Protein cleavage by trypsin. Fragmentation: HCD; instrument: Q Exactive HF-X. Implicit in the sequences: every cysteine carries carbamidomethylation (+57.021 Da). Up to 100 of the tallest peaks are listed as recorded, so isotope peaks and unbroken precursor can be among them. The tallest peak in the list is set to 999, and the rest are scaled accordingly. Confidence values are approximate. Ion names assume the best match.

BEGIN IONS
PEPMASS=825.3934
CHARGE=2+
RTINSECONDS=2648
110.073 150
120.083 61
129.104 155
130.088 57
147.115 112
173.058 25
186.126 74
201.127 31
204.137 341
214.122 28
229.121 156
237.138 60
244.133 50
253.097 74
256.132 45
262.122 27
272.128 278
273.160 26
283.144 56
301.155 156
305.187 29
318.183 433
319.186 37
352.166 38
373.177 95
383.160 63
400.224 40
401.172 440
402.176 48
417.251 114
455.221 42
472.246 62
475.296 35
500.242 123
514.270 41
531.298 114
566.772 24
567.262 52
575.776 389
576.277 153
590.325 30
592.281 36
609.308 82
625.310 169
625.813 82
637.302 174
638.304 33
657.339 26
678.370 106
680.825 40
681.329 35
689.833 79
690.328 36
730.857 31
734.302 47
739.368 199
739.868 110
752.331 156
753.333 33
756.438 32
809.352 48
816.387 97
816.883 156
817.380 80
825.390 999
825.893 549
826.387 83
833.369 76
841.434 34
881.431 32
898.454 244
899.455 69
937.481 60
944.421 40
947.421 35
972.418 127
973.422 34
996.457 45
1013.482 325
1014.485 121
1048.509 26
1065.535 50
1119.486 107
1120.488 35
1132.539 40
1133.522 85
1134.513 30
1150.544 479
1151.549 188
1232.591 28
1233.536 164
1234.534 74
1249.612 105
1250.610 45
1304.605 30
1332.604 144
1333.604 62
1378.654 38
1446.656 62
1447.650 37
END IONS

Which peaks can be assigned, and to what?
110.073	imm. H
120.083	imm. F
129.104	y1-H2O
130.088	y1-NH3
147.115	y1
173.058	b2
186.126	y2-H2O
201.127	int(VE-CO)
204.137	y2
214.122	int(NV)
229.121	int(VE)
237.138	int(VH)
244.133	a3
253.097	int(HD)
262.122	int(FN)
272.128	b3
301.155	y3-NH3
318.183	y3
319.186	y3 isotope
352.166	int(VHD)
373.177	a4
383.160	b4-H2O
400.224	y4-NH3
401.172	b4
402.176	b4 isotope
417.251	y4
472.246	a5
500.242	b5
514.270	y5-NH3
531.298	y5
566.772	y10-H2O++
567.262	y10-NH3++
575.776	y10++
576.277	y10++ isotope
609.308	a6
625.310	y11++
625.813	y11++ isotope
637.302	b6
638.304	b6 isotope
678.370	y6
680.825	y12-H2O++
681.329	y12-H2O++ isotope
689.833	y12++
730.857	y13-NH3++
739.368	y13++
739.868	y13++ isotope
752.331	b7
753.333	b7 isotope
809.352	b8
816.387	precursor-H2O++
816.883	precursor-NH3++
817.380	precursor-NH3++ isotope
825.390	precursor++
825.893	precursor++ isotope
841.434	y7
881.431	y8-NH3
898.454	y8
899.455	y8 isotope
944.421	a9
972.418	b9
973.422	b9 isotope
996.457	y9-NH3
1013.482	y9
1014.485	y9 isotope
1119.486	b10
1120.488	b10 isotope
1132.539	y10-H2O
1133.522	y10-NH3
1150.544	y10
1151.549	y10 isotope
1232.591	y11-NH3
1233.536	b11
1234.534	b11 isotope
1249.612	y11
1250.610	y11 isotope
1304.605	a12
1332.604	b12
1333.604	b12 isotope
1378.654	y12
1446.656	b13
1447.650	b13 isotope

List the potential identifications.
1. GDVEVHDGYFNVNGK (confidence 99%)